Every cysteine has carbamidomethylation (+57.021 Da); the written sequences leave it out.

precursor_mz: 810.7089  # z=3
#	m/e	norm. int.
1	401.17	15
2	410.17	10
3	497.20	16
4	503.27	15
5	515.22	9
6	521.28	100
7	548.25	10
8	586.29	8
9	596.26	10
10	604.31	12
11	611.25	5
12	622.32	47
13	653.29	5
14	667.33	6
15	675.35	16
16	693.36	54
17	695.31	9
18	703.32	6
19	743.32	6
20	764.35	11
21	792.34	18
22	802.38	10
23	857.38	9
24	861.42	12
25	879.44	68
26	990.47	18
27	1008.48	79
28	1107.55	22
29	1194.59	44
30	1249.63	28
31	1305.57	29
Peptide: WVDFFNPDSQSVEWATPW[+3.9949]SK
ID confidence: uncertain
Could also be: -
Assignments:
y4 521.28
y5 622.32
y6 693.36
y7 879.44
y8 1008.48
y9 1107.55
y10 1194.59
b4 548.25
y4-H2O 503.27
y5-H2O 604.31
y6-H2O 675.35
y7-H2O 861.42
y8-H2O 990.47
y14-H2O^2 802.38
b6-NH3 792.34

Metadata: Origin (species): Arabidopsis thaliana. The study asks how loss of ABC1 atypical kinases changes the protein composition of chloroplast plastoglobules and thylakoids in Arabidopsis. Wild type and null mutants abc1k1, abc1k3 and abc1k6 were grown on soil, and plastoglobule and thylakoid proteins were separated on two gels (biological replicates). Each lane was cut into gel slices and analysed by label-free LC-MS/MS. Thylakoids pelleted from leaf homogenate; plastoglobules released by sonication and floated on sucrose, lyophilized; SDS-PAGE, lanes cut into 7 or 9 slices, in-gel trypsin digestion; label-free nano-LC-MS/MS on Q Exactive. For digestion, trypsin was used. The peptides were measured on Q Exactive.